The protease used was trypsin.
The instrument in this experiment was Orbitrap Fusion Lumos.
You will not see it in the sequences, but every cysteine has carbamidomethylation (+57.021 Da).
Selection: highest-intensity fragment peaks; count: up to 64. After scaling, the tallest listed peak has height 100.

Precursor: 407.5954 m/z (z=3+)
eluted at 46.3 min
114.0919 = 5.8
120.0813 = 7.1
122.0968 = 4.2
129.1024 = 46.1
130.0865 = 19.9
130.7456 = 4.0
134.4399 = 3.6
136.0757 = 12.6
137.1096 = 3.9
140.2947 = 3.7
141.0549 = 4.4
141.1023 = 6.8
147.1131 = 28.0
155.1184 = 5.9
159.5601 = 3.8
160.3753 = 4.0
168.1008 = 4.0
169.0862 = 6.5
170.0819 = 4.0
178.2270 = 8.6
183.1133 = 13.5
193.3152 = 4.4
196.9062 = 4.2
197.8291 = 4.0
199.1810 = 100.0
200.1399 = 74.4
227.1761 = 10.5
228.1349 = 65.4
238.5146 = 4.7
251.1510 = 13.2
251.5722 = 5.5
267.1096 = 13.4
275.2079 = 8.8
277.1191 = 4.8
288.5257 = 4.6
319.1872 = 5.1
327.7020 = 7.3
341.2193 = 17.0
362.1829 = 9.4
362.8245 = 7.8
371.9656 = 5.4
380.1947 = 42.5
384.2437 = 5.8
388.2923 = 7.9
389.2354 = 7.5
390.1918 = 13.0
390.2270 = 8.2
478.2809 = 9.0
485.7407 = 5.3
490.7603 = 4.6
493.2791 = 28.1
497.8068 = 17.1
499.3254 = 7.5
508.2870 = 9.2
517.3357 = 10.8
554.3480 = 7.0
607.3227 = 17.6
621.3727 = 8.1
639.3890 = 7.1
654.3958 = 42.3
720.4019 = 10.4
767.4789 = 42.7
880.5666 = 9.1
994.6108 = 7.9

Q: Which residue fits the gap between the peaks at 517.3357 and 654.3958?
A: The residue mass of histidine (H) is 137.0589, which matches the gap of 137.0601.

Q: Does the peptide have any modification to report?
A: No, nothing to report.

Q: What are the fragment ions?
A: 147.1131 [y1+], 275.2079 [y2+], 388.2923 [y3+], 517.3357 [y4+], 654.3958 [y5+], 327.7020 [y5++], 767.4789 [y6+], 384.2437 [y6++], 880.5666 [y7+], 994.6108 [y8+], 497.8068 [y8++], 554.3480 [y9++], 227.1761 [b2+], 341.2193 [b3+], 129.1024 [y1-H2O+], 130.0865 [y1-NH3+], 499.3254 [y4-H2O+], 319.1872 [y5-NH3++], 199.1810 [a2+], 362.1829 [IHE-H2O internal], 380.1947 [IHE internal], 478.2809 [NIIH internal], 493.2791 [IIHE internal], 508.2870 [HEIK internal]

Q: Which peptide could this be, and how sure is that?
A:
#1 LINIIHEIKK (0.99)

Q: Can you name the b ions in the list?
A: b2 and b3.

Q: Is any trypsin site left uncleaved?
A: The count is 1, after K9.

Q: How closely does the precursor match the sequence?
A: Theoretical m/z = 407.5957, thus error = -0.7 ppm.

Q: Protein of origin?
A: N-alpha-acetyltransferase 15, NatA auxiliary subunit, putative (PBANKA_1457400, A0A509AVX2), residues 1065 to 1074.